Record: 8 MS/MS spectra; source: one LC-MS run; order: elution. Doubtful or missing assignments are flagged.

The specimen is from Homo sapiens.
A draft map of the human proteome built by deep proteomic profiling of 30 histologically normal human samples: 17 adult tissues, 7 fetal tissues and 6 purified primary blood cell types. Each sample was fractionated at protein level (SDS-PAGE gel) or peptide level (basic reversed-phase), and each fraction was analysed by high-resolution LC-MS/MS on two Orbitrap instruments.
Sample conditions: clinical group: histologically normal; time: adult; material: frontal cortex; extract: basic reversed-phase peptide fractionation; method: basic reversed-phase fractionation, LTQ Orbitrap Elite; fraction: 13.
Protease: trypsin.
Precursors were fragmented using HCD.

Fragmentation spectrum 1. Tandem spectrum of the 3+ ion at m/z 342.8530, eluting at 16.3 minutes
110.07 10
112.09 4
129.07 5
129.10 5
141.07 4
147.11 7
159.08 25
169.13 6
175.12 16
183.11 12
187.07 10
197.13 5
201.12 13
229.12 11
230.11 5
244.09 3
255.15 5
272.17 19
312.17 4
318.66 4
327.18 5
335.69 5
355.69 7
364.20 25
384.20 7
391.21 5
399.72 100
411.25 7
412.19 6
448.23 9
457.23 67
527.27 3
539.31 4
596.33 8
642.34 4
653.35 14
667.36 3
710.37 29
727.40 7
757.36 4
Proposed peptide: LDAGGGQRPR
Reliability: 99%
Mods: none
Mass error: +0.5 ppm
Matched intensity: 82%
Bond coverage: 6 of 9
Neutral mass: 1025.537 Da
Fragment annotation: 175.12 y1 | 272.17 y2 | 335.69 y6^2 | 727.40 y7 | 364.20 y7^2 | 399.72 y8^2 | 457.23 y9^2 | 229.12 b2 | 255.15 y2-NH3 | 411.25 y3-NH3 | 539.31 y4-NH3 | 596.33 y5-NH3 | 653.35 y6-NH3 | 327.18 y6-NH3^2 | 710.37 y7-NH3 | 355.69 y7-NH3^2 | 391.21 y8-NH3^2 | 448.23 y9-H2O^2 | 201.12 a2 | 129.07 int(AG) | 159.08 int(DA-CO) | 187.07 int(DA) | 244.09 int(DAG) | 112.09 immonium R-NH3

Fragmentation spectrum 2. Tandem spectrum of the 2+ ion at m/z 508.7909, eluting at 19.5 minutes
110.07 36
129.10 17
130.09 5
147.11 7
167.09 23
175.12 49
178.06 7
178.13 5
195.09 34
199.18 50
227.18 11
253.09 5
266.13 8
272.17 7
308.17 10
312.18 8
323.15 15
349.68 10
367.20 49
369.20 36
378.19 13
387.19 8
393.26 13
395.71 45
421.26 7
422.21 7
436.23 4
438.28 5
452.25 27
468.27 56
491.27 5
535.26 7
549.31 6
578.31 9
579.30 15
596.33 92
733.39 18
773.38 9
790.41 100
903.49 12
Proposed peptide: LLGHQVGHR
Reliability: 99%
Mods: none
Mass error: -0.3 ppm
Matched intensity: 88%
Bond coverage: 8 of 8
Neutral mass: 1015.567 Da
Fragment annotation: 175.12 y1 | 312.18 y2 | 369.20 y3 | 468.27 y4 | 596.33 y5 | 733.39 y6 | 367.20 y6^2 | 790.41 y7 | 395.71 y7^2 | 903.49 y8 | 452.25 y8^2 | 227.18 b2 | 421.26 b4 | 549.31 b5 | 579.30 y5-NH3 | 773.38 y7-NH3 | 387.19 y7-NH3^2 | 199.18 a2 | 393.26 a4 | 167.09 int(GH-CO) | 195.09 int(GH) | 266.13 int(HQ) | 308.17 int(LGH) | 323.15 int(GHQ) | 422.21 int(GHQV) | 436.23 int(LGHQ) | 110.07 immonium H

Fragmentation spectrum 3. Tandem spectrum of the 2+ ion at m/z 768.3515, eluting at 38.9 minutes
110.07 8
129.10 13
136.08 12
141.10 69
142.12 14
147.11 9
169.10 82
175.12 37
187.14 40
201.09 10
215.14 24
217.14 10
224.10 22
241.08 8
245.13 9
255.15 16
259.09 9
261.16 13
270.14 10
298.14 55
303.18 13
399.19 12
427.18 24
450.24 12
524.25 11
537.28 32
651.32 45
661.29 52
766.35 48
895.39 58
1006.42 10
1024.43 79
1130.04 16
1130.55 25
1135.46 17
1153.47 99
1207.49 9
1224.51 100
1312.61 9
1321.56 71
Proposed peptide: LTPAEEEN(deam)NSFQR
Reliability: 95%
Mods: deamidation on N8
Mass error: -1.0 ppm
Matched intensity: 84%
Bond coverage: 11 of 12
Neutral mass: 1534.688 Da
Fragment annotation: 175.12 y1 | 303.18 y2 | 450.24 y3 | 537.28 y4 | 651.32 y5 | 766.35 y6 | 895.39 y7 | 1024.43 y8 | 1153.47 y9 | 1224.51 y10 | 1321.56 y11 | 661.29 y11^2 | 215.14 b2 | 1006.42 y8-H2O | 1135.46 y9-H2O | 1207.49 y10-NH3 | 187.14 a2 | 141.10 int(PA-CO) | 169.10 int(PA) | 201.09 int(AE) | 241.08 int(EE-H2O) | 259.09 int(EE) | 270.14 int(TPA) | 298.14 int(PAE) | 399.19 int(TPAE) | 427.18 int(PAEE)

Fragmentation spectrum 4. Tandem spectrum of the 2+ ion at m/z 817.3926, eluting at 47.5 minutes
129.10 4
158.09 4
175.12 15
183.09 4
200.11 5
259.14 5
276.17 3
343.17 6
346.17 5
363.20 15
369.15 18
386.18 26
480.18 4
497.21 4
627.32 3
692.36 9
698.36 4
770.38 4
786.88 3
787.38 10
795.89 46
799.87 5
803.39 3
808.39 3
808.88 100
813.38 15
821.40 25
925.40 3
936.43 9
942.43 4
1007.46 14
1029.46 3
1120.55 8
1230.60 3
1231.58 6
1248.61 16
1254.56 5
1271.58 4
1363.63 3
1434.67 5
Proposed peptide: (carb)-RADQLADESLESTR
Reliability: 99%
Mods: carbamylation on the N-terminus
Mass error: +0.2 ppm
Matched intensity: 80%
Bond coverage: 12 of 13
Neutral mass: 1632.771 Da
Fragment annotation: 175.12 y1 | 276.17 y2 | 363.20 y3 | 692.36 y6 | 821.40 y7 | 936.43 y8 | 1007.46 y9 | 1120.55 y10 | 1248.61 y11 | 1363.63 y12 | 1434.67 y13 | 200.11 b1 | 386.18 b3 | 627.32 b5 | 698.36 b6 | 813.38 b7 | 942.43 b8 | 1029.46 b9 | 1271.58 b11 | 158.09 y1-NH3 | 259.14 y2-NH3 | 346.17 y3-NH3 | 803.39 y7-H2O | 1230.60 y11-H2O | 1231.58 y11-NH3 | 369.15 b3-NH3 | 497.21 b4-NH3 | 925.40 b8-NH3 | 1254.56 b11-NH3 | 808.39 precursor-H2O^2 | 808.88 precursor-NH3^2

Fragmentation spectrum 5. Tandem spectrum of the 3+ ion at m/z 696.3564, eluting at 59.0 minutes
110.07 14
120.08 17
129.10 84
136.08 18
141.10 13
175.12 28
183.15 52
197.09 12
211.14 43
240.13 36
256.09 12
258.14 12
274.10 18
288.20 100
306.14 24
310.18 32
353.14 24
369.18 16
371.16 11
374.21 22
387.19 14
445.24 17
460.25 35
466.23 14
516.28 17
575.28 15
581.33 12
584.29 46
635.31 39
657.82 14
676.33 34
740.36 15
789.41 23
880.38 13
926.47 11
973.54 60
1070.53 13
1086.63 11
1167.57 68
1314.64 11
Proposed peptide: KEPLYAAFPGSHLTN(deam)GDLR
Reliability: 99%
Mods: deamidation on N15
Mass error: -0.5 ppm
Matched intensity: 67%
Bond coverage: 11 of 18
Neutral mass: 2086.047 Da
Fragment annotation: 175.12 y1 | 288.20 y2 | 460.25 y4 | 575.28 y5 | 676.33 y6 | 789.41 y7 | 926.47 y8 | 1070.53 y10 | 1167.57 y11 | 584.29 y11^2 | 1314.64 y12 | 657.82 y12^2 | 258.14 b2 | 240.13 b2-H2O | 183.15 int(PL-CO) | 211.14 int(PL) | 256.09 int(TN(deam)G-H2O) | 274.10 int(TN(deam)G) | 306.14 int(YAA) | 374.21 int(PLY) | 387.19 int(LTN(deam)G) | 445.24 int(PLYA) | 516.28 int(PLYAA) | 110.07 immonium H | 120.08 immonium F | 136.08 immonium Y

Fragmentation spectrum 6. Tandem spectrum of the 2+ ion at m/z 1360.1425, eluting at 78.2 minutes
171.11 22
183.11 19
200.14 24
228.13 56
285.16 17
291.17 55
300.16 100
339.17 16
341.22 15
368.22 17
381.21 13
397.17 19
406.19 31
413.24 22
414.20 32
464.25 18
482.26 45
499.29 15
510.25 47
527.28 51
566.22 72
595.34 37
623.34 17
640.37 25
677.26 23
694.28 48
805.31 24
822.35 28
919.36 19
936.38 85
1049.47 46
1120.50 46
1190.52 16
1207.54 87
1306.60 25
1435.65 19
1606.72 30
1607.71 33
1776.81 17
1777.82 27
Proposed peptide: LGELNIGMDGLGNEVSALNQQC(cam)N(deam)GSK
Reliability: 99%
Mods: carbamidomethylation on C22 and deamidation on N23
Mass error: +4.2 ppm
Matched intensity: 87%
Bond coverage: 18 of 25
Neutral mass: 2718.270 Da
Fragment annotation: 291.17 y3 | 406.19 y4 | 566.22 y5 | 694.28 y6 | 822.35 y7 | 936.38 y8 | 1049.47 y9 | 1120.50 y10 | 1207.54 y11 | 1306.60 y12 | 1435.65 y13 | 1606.72 y15 | 1776.81 y17 | 171.11 b2 | 300.16 b3 | 413.24 b4 | 527.28 b5 | 640.37 b6 | 677.26 y6-NH3 | 805.31 y7-NH3 | 919.36 y8-NH3 | 1190.52 y11-NH3 | 510.25 b5-NH3 | 623.34 b6-NH3 | 499.29 a5 | 200.14 int(LN-CO) | 228.13 int(LN) | 285.16 int(NIG) | 341.22 int(LNI) | 414.20 int(GELN) | 1607.71 y15 13C | 1777.82 y17 13C

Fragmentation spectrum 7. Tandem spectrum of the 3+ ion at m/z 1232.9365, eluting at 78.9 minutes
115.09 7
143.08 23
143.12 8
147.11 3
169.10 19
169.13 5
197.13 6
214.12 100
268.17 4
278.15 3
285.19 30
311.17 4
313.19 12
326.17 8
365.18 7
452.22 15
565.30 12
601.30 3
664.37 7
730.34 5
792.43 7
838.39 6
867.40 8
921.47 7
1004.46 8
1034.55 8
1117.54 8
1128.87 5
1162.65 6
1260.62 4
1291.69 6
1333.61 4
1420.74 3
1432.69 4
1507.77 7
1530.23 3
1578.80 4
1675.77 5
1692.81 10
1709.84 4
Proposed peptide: AAAVPVEFQEHHLSEVQN(deam)MASEEKLEQVLSSMK
Reliability: 40%
Other contenders: AAAVPVEFQ(deam)EHHLSEVQNMASEEKLEQVLSSMK 30%; AAAVPVEFQEHHLSEVQ(deam)NMASEEKLEQVLSSMK 25%
Too few site-determining ions to place the modification firmly.
Neutral mass: 3695.788 Da
Fragment annotation (top candidate): 147.11 y1 | 278.15 y2 | 365.18 y3 | 452.22 y4 | 565.30 y5 | 664.37 y6 | 792.43 y7 | 921.47 y8 | 1034.55 y9 | 1162.65 y10 | 1291.69 y11 | 1420.74 y12 | 1507.77 y13 | 1578.80 y14 | 1709.84 y15 | 1530.23 y26^2 | 1692.81 y29^2 | 143.08 b2 | 214.12 b3 | 313.19 b4 | 115.09 a2 | 285.19 a4 | 169.13 int(VP-CO) | 197.13 int(VP) | 268.17 int(AVP) | 326.17 int(PVE) | 601.30 int(PVEFQ) | 730.34 int(PVEFQE)

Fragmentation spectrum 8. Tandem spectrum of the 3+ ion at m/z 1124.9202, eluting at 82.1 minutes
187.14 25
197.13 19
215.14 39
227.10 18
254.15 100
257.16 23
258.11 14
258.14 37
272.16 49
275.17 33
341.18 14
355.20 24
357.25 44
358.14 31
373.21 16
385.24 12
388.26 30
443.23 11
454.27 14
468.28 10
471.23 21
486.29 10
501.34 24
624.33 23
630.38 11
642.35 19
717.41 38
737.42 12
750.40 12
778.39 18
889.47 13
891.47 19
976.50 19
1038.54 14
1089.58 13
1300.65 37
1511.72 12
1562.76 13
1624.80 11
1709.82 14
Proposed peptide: LTGLTSSIPEMILGHLFSQEELSGN(deam)SELIQK
Reliability: 90%
Mods: deamidation on N25
Mass error: +6.4 ppm
Matched intensity: 80%
Bond coverage: 15 of 30
Neutral mass: 3371.739 Da
Fragment annotation: 275.17 y2 | 388.26 y3 | 501.34 y4 | 630.38 y5 | 717.41 y6 | 889.47 y8 | 976.50 y9 | 1089.58 y10 | 1562.76 y14 | 1709.82 y15 | 1300.65 y23^2 | 215.14 b2 | 272.16 b3 | 385.24 b4 | 486.29 b5 | 257.16 y2-H2O | 258.14 y2-NH3 | 197.13 b2-H2O | 254.15 b3-H2O | 468.28 b5-H2O | 642.35 b7-H2O | 187.14 a2 | 357.25 a4 | 227.10 int(PE) | 258.11 int(QE) | 358.14 int(PEM) | 373.21 int(TGLT) | 471.23 int(IPEM)